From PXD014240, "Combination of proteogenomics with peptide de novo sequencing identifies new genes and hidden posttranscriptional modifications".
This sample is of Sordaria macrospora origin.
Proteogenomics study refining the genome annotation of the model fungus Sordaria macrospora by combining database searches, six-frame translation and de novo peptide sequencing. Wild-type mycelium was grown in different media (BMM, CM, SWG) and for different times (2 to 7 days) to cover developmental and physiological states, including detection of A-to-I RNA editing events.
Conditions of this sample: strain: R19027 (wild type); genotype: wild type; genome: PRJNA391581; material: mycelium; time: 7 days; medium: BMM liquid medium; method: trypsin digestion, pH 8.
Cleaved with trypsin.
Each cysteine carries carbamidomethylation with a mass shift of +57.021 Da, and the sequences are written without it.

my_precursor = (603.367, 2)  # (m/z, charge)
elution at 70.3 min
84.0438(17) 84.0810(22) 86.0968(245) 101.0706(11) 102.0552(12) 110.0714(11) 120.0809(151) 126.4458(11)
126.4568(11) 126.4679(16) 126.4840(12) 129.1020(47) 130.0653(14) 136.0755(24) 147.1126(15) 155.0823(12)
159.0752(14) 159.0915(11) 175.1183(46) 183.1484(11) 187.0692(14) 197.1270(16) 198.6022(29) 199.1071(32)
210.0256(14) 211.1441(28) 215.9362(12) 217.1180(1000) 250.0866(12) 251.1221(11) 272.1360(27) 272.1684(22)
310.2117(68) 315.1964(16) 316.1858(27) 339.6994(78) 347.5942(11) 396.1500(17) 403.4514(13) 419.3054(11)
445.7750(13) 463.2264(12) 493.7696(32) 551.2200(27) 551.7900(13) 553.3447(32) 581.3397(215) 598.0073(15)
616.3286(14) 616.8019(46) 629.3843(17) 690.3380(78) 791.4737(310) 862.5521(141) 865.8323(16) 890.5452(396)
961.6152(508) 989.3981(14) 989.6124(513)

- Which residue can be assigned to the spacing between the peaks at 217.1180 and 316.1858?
  The observed gap, 99.0678, agrees with the residue mass of valine (V), 99.0684.

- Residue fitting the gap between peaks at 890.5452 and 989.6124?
  Taking the difference yields 99.0672, in agreement with valine (V), residue mass 99.0684.

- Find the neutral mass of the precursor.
  Neutral mass = 2 × (m/z − 1.00728) = 1204.719 Da.

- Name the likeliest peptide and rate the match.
  RDPLVPLVVPT
Probability correct: 99%

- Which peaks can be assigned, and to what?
  217.12 = y(2); 989.61 = b(9); 961.62 = a(9); 890.55 = b(8); 791.47 = b(7); 86.10 = immonium L/I; 581.34 = b(5); 862.55 = a(8); 339.70 = b(6)++; 310.21 = internal-PLV; 553.34 = a(5); 199.11 = y(2)-H2O; 211.14 = internal-PL; 316.19 = y(3); 272.14 = b(2); 197.13 = internal-VP; 445.78 = b(8)++; 102.06 = y(1)-H2O; 183.15 = internal-PL-CO

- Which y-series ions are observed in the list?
  y2 and y3.